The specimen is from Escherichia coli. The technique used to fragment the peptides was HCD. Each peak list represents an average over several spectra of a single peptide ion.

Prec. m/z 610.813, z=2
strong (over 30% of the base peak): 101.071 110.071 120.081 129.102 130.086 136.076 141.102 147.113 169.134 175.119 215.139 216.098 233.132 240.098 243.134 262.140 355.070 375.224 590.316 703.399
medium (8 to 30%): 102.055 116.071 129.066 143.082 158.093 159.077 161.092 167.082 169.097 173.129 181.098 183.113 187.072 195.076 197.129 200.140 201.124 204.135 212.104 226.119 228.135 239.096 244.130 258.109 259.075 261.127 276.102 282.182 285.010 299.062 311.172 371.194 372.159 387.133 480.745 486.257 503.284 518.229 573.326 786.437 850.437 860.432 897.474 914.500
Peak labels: [(101.071, "Q immonium"), (102.055, "E immonium"), (129.102, "y1-H2O"), (130.086, "y1-NH3"), (147.113, "y1"), (215.139, "a2"), (243.134, "b2"), (244.130, "y2-H2O"), (262.140, "y2"), (371.194, "b3"), (375.224, "y3"), (480.745, "y8-H2O^2"), (486.257, "y4-NH3"), (503.284, "y4"), (518.229, "b4"), (590.316, "y5"), (703.399, "y6"), (786.437, "y7-CH4SO"), (850.437, "y7"), (914.500, "y8-CH4SO")]
Suggested sequence: LEQM[Oxidation]ISQIDK (0.99)
PTMs: oxidation on M4; Chemical formula: C51H89N13O19S; Monoisotopic mass: 1219.6118 Da; Explained intensity: 44%; Protein: Acetolactate synthase isozyme 1 small subunit (ilvN, P0ADF8); Position in protein: 62-71